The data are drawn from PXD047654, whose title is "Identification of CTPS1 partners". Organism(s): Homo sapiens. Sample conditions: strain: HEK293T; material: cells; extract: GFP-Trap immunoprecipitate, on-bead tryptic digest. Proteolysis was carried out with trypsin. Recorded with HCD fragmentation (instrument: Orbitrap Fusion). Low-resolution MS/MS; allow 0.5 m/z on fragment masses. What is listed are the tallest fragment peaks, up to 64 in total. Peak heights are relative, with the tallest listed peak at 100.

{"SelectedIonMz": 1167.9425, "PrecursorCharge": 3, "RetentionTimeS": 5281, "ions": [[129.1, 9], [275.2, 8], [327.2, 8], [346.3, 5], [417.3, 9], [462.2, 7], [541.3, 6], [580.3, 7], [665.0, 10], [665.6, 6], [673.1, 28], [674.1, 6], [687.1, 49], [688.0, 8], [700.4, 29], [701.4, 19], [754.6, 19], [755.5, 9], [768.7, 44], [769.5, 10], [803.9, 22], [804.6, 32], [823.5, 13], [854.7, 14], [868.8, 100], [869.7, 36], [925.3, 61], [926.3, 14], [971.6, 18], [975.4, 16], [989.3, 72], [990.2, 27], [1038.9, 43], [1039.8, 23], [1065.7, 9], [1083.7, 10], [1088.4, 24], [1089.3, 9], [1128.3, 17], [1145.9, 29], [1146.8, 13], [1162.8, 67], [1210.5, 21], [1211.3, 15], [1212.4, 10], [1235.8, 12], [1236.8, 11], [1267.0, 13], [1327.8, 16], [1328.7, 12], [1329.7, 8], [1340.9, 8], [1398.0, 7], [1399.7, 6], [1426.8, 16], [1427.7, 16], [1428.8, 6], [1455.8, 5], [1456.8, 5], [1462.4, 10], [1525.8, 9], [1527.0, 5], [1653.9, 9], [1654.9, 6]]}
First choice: RGLPQLGTLGAGNHYAEIQVVDEIFNEYAAKK
Estimated confidence: very strong, 99%
Modified residues: none
Monoisotopic mass: 3500.8052 Da
Explained intensity: 57%
Cleavages seen: 18 of 31
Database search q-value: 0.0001
Protein match: RNA-splicing ligase RtcB homolog (RTCB, Q9Y3I0)
Protein positions: 214-245
Organism: Homo sapiens
Neutral mass: 3500.806 Da
Order taken from the database: R1-L3, P4-L6, G7-N13, F25-E27
Ions assigned: {"868.8": "b17++", "989.3": "b19++", "925.3": "b18++", "687.1": "b14++", "768.7": "b15++", "1038.9": "b20++", "1145.9": "b22++", "1088.4": "b21++", "803.9": "b16++", "1210.5": "b23++", "1327.8": "y11", "1427.7": "y12 iso1", "1426.8": "y12", "1267.0": "b24++", "823.5": "b8 or y7", "1328.7": "y11 iso1", "1235.8": "b13", "1236.8": "b13 iso1", "1083.7": "y9", "417.3": "y4", "129.1": "a1 or y1-H2O", "1065.7": "y18++", "1653.9": "y14", "1525.8": "y13", "275.2": "y2", "327.2": "b3", "580.3": "y5", "665.6": "b6", "1654.9": "y14 iso1", "1527.0": "y13 iso1", "346.3": "y3"}